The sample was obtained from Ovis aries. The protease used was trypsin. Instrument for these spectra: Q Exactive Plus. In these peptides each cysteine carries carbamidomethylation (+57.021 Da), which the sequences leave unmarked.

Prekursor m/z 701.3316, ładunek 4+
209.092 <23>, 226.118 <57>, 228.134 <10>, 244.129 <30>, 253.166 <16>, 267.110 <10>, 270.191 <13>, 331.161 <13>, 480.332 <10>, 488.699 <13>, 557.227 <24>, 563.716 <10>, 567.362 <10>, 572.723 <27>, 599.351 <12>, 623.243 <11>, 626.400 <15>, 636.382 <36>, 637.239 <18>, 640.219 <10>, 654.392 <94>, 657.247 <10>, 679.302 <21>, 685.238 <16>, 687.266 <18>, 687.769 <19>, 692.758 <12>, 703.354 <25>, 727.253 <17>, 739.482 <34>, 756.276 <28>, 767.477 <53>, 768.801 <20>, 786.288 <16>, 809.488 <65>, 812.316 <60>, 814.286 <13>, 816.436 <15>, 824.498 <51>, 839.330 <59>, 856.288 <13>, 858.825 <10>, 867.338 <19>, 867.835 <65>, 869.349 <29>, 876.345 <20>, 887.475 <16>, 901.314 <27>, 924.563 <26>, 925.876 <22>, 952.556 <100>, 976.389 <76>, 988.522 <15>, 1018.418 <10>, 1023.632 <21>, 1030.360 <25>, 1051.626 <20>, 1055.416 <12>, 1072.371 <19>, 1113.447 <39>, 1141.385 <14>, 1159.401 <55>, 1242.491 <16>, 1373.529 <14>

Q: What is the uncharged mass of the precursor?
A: It comes to 2801.297 Da, via (m/z − 1.00728) × 4.

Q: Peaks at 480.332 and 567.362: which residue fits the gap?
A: Gap 87.030: serine (S), residue mass 87.032.

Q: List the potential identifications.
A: IRPISSIGQVQSYMEHHCSNSTDR
How sure: almost certain

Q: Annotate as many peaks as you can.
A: internal-QV = 228.13; b_2-NH3 = 253.17; internal-EH = 267.11; b_2 = 270.19; b_4 = 480.33; y_8++ = 488.70; y_9++ = 557.23; b_5 = 567.36; a_6 = 626.40; b_6-H2O = 636.38; b_6 = 654.39; y_6 = 679.30; y_11++ = 687.27; y_11++ isotope = 687.77; a_7 = 739.48; b_7 = 767.48; y_12++ = 768.80; y_13++ = 812.32; b_8 = 824.50; y_7 = 839.33; y_14-H2O++ = 867.34; y_14-NH3++ = 867.84; y_14++ = 876.35; a_9 = 924.56; y_15++ = 925.88; b_9 = 952.56; y_8 = 976.39; y_17++ = 1018.42; a_10 = 1023.63; b_10 = 1051.63; y_9 = 1113.45; y_10 = 1242.49; y_11 = 1373.53

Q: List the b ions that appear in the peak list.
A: b2, b4, b5, b6, b7, b8, b9 and b10.

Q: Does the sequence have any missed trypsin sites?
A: No missed sites.